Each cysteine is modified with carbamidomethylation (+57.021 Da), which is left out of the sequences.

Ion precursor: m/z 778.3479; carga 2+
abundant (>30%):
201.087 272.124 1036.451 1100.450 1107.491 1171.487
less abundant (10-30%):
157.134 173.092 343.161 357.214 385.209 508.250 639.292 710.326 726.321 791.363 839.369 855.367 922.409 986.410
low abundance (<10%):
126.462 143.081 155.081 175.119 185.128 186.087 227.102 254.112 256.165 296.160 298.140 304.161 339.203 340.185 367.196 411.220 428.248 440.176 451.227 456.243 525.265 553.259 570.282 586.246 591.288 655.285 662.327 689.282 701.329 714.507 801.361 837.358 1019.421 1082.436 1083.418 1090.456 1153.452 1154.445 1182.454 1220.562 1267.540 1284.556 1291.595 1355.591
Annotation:
y1	175.119
y2	304.161
y3	451.227
y4	508.250
y5	655.285
y6	726.321
y7	855.367
y8	986.410
y9	1100.450
y10	1171.487
y10(2+)	586.246
y11	1284.556
y12	1355.591
b2	201.087
b3	272.124
b4	385.209
b5	456.243
b6	570.282
b7	701.329
y5-CH4SO	591.288
y6-CH4SO	662.327
y7-CH4SO	791.363
y7-H2O	837.358
y8-CH4SO	922.409
y9-CH4SO	1036.451
y9-H2O	1082.436
y9-NH3	1083.418
y10-CH4SO	1107.491
y10-NH3	1154.445
y11-NH3	1267.540
b3-H2O	254.112
b4-H2O	367.196
b6-NH3	553.259
a2	173.092
a4	357.214
a5	428.248
internal-AI-CO	157.134
internal-AI	185.128
internal-AN	186.087
internal-AIA	256.165
Leading candidate: AEAIANMEAM[+15.9949]GFER
Confidence: 98%
Lower-ranked matches: none found
Modified residues: oxidation on M10; Formula: C64H102N18O23S2; Calculated mass: 1554.6807 Da; Precursor error: +0.4 ppm; Organism: Sordaria macrospora; Residues the ladder does not order: A1-E2

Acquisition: The sample material stems from Sordaria macrospora. Protease: trypsin.